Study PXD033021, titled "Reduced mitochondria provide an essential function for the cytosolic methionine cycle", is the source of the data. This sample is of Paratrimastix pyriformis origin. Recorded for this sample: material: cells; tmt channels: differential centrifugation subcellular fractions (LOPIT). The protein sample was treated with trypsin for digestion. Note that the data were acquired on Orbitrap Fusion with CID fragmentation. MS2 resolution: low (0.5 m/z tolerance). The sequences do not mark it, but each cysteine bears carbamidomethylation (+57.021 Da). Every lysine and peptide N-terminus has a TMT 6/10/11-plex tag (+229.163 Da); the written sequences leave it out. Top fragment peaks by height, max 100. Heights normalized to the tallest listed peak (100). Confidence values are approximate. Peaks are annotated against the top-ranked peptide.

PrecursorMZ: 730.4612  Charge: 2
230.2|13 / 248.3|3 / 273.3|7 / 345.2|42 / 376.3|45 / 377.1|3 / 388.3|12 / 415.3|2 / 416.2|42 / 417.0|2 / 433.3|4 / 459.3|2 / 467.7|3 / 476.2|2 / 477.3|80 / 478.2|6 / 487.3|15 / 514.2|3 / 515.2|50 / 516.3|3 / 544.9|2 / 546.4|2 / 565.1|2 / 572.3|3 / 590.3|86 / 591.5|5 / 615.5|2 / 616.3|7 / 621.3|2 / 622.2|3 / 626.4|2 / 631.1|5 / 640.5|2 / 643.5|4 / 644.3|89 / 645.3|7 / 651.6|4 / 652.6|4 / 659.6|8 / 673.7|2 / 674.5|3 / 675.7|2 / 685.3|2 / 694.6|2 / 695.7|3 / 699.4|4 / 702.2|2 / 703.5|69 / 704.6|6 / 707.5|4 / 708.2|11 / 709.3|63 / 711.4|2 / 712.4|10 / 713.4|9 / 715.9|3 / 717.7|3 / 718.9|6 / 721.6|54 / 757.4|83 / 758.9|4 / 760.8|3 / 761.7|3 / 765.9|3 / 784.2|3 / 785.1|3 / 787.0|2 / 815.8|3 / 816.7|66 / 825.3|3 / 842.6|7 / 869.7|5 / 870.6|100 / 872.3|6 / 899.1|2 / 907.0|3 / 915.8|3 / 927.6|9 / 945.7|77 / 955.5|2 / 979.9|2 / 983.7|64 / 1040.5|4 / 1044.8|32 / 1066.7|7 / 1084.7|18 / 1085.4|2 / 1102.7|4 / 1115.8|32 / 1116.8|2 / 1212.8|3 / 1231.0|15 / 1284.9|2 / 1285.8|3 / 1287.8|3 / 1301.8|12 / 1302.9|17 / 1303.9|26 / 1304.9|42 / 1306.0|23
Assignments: 376.3 [y1], 477.3 [y2], 590.3 [y3], 703.5 [y4], 816.7 [y5], 915.8 [y6], 1044.8 [y7], 416.2 [b2], 644.3 [b4], 757.4 [b5], 870.6 [b6], 983.7 [b7], 1084.7 [b8], 459.3 [y2-H2O], 626.4 [b4-H2O], 1066.7 [b8-H2O], 273.3 [a1], 388.3 [a2], 721.6 [prec-H2O++], 417.0 [b2 isotope], 478.2 [y2 isotope], 591.5 [y3 isotope], 645.3 [b4 isotope], 704.6 [y4 isotope]
Peptide: ADEVLIITK
Certainty: 75%
Not ruled out: ADVELIITK (20%)